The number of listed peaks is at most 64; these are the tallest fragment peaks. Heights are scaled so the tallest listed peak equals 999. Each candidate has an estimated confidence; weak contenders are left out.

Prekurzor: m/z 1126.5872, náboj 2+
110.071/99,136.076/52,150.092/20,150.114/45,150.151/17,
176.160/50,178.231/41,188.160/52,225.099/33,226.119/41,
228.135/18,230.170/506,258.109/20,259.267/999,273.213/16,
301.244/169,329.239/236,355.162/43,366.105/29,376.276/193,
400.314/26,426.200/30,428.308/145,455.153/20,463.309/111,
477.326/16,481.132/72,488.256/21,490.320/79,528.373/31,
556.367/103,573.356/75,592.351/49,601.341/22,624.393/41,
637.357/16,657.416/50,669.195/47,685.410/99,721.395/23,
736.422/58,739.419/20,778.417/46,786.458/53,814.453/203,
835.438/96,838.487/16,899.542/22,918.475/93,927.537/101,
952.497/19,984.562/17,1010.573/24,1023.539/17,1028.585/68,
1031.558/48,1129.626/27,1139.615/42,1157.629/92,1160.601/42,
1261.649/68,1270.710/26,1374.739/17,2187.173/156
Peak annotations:
y1 +K(tmt)	376.276
y2 +S	463.309
y3 +E	592.351
y4 +E	721.395
y5 +G	778.417
y6 +G	835.438
b1 +(tmt)-V	329.239
b2 +V	428.308
b3 +Q	556.367
b4 +E	685.410
b5 +E	814.453
b6 +L	927.537
b7 +T	1028.585
b8 +E	1157.629
b9 +L	1270.710
y7-CH4SO	918.475
y8-CH4SO	1031.558
y9-CH4SO	1160.601
y10-CH4SO	1261.649
y11-CH4SO	1374.739
b7-H2O	1010.573
b8-H2O	1139.615
a1	301.244
a2	400.314
a3	528.373
a4	657.416
a5	786.458
a6	899.542
a8	1129.626
tag ion	230.170
Sequences that fit:
#1 (tmt)-VVQEELTELM(ox)GGEESK(tmt) | confident, 99%
Elemental formula: C90[13C]8H164N20[15N]2O35S
Precursor mass error: -2.7 ppm
Backbone bonds with an ion: 15 of 15
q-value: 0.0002
From protein: Signal recognition particle protein (ffh, P37105)
Protein positions: 78-93
Order not fixed by the main ion series: none

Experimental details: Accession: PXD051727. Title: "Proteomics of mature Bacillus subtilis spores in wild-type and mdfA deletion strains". The sample derives from Bacillus subtilis PY79. Sample details: strain: PY79; material: mature spores; extract: high pH reversed-phase peptide fraction; fraction: 1. The digest was prepared with trypsin. The experiment used Orbitrap Fusion as its mass spectrometer.